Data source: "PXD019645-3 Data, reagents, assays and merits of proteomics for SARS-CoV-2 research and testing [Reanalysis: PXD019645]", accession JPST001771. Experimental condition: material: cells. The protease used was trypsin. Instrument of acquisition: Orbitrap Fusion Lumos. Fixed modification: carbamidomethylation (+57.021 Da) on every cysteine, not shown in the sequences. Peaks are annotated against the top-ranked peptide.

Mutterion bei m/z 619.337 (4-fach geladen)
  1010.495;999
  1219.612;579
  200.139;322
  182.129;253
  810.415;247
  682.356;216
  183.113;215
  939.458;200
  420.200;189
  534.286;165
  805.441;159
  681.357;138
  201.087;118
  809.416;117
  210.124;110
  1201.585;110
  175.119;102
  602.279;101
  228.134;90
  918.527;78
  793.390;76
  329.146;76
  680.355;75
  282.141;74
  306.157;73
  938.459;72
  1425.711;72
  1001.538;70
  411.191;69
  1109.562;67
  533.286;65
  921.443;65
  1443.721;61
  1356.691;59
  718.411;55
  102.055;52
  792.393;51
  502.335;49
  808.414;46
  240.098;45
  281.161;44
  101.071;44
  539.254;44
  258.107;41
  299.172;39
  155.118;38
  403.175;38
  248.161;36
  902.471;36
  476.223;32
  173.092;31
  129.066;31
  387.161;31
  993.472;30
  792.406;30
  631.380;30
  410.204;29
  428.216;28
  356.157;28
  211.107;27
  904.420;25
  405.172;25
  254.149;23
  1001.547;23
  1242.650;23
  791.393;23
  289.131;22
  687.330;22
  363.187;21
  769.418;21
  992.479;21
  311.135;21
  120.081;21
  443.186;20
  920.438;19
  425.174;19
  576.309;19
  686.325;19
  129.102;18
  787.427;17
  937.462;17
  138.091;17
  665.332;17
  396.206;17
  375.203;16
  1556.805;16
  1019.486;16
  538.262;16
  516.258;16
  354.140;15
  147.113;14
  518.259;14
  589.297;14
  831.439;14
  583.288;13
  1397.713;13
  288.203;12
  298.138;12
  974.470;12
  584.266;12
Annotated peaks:
- 102.055: Imm-E
- 175.119: y1+
- 288.203: y2+
- 298.138: b3+
- 502.335: y4+
- 631.380: y5+
- 680.355: y13-NH3++
- 718.411: y6+
- 769.418: y21+++
- 787.427: y7-H2O+
- 805.441: y7+
- 902.471: b8+
- 918.527: y8+
- 1001.538: b9+
- 1242.650: b12+
- 1356.691: b13+
- 1425.711: b14-H2O+
- 1443.721: b14+
- 1556.805: b15+
ID: APEKPLHEVPSGNSLLSSETILR, probability 0.90
Matched intensity: 14% | Bonds covered: 14 of 22 | Neutral mass: 2473.319 Da